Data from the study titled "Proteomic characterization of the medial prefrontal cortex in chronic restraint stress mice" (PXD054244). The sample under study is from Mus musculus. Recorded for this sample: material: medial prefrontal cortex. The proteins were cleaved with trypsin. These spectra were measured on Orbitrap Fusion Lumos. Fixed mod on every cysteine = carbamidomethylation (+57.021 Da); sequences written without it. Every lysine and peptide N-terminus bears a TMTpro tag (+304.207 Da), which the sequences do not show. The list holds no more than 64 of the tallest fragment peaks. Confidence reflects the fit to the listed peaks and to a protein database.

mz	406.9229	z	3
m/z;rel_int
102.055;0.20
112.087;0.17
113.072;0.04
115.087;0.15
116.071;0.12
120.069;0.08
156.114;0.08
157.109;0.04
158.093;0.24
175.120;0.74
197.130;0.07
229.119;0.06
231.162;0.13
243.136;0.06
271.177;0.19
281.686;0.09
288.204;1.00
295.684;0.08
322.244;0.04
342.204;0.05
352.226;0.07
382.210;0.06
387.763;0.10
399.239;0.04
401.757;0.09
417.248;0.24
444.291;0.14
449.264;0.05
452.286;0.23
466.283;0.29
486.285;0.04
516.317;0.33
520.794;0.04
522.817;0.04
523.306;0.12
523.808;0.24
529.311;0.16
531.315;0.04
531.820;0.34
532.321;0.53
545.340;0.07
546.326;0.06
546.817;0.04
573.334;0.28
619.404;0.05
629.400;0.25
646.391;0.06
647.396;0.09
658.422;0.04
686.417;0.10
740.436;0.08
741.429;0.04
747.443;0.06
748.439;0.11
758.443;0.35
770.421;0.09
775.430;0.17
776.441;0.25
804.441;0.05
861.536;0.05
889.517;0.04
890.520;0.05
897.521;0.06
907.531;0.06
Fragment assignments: 175.120 [y1]; 288.204 [y2]; 417.248 [y3]; 516.317 [y4]; 629.400 [y5]; 758.443 [y6]; 231.162 [b1^2]; 295.684 [b2^2]; 352.226 [b3^2]; 401.757 [b4^2]; 466.283 [b5^2]; 157.109 [y1-H2O]; 158.093 [y1-NH3]; 271.177 [y2-NH3]; 399.239 [y3-H2O]; 740.436 [y6-H2O]; 573.334 [b2-NH3]; 686.417 [b3-NH3]; 229.119 [internal-VE]; 243.136 [internal-EL]; 342.204 [internal-ELV]; 102.055 [imm. E]; 112.087 [imm. R-NH3]
Peptide call: RELVELR (prob. 99%)
Modified residues: only the fixed ones
Chemical formula: C47[13C]7H96N14[15N]2O15
Precursor error: +4.3 ppm
Share of listed intensity explained: 54%
Bond coverage: 6 of 6
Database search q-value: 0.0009
Source protein: TFG protein (Tfg, Q9Z1A1)
Protein positions: 107-113
Organism: Mus musculus
Neutral mass: 1217.747 Da